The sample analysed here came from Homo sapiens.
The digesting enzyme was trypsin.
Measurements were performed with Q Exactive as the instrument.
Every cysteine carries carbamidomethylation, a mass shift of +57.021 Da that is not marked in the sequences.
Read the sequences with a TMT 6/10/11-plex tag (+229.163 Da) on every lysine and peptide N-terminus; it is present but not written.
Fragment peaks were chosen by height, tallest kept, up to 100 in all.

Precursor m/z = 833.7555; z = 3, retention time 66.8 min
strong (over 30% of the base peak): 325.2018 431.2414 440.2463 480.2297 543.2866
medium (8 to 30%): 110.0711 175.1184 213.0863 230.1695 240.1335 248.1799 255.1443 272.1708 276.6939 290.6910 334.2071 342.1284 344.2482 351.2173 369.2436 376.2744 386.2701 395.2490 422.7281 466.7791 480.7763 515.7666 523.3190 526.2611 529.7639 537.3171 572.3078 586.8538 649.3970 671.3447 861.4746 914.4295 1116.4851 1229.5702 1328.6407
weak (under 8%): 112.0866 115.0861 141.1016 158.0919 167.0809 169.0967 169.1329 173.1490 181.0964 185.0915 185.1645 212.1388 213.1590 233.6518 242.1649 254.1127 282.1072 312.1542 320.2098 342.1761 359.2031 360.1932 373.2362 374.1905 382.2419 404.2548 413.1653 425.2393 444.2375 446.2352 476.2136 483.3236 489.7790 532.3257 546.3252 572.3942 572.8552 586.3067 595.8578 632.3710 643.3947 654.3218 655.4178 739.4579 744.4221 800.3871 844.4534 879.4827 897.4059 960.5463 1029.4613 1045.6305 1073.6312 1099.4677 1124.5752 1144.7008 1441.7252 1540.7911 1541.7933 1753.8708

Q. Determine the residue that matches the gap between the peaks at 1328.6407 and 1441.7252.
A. Measured gap 113.0845 versus residue mass 113.0841: a match to leucine or isoleucine (L/I).

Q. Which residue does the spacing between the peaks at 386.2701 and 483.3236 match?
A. Difference 97.0535, in line with proline (P) (residue mass 97.0528).

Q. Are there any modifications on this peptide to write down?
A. Yes. What should be reported: phosphorylation on S4.

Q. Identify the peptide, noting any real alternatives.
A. RPPS[+79.9663]PDVIVLSDNEQPSSPR - high, 99%

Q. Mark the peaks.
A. immonium R-NH3 at 112.0866 | y1-NH3 at 158.0919 | internal-PS-H2O at 167.0809 | y1 at 175.1184 | internal-PS at 185.0915 | internal-VI-CO at 185.1645 | internal-PD at 213.0863 | internal-VI at 213.1590 | tag ion at 230.1695 | b2-NH3++ at 233.6518 | b2++ at 242.1649 | y2-NH3 at 255.1443 | y2 at 272.1708 | b3++ at 290.6910 | internal-PDV at 312.1542 | b4-H3PO4++ at 325.2018 | y3-NH3 at 342.1761 | y3 at 359.2031 | b4++ at 374.1905 | b1 at 386.2701 | internal-PDVI at 425.2393 | b6-H3PO4++ at 431.2414 | y4 at 446.2352 | b6++ at 480.2297 | b7-H3PO4++ at 480.7763 | b2 at 483.3236 | y5-NH3 at 526.2611 | b7++ at 529.7639 | b8-H3PO4++ at 537.3171 | y5 at 543.2866 | b8++ at 586.3067 | b9-H3PO4++ at 586.8538 | b10-H3PO4++ at 643.3947 | b4-H3PO4 at 649.3970 | y6-NH3 at 654.3218 | y6 at 671.3447 | b12-H3PO4++ at 744.4221 | y7 at 800.3871 | b6-H3PO4 at 861.4746 | y8-NH3 at 897.4059 | y8 at 914.4295 | b7-H3PO4 at 960.5463 | y9 at 1029.4613 | b8-H3PO4 at 1073.6312 | y10-NH3 at 1099.4677 | y10 at 1116.4851 | y11 at 1229.5702 | y12 at 1328.6407 | y13 at 1441.7252 | y14 at 1540.7911 | y14 isotope at 1541.7933

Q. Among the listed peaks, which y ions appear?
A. y1, y2, y3, y4, y5, y6, y7, y8, y9, y10, y11, y12, y13 and y14.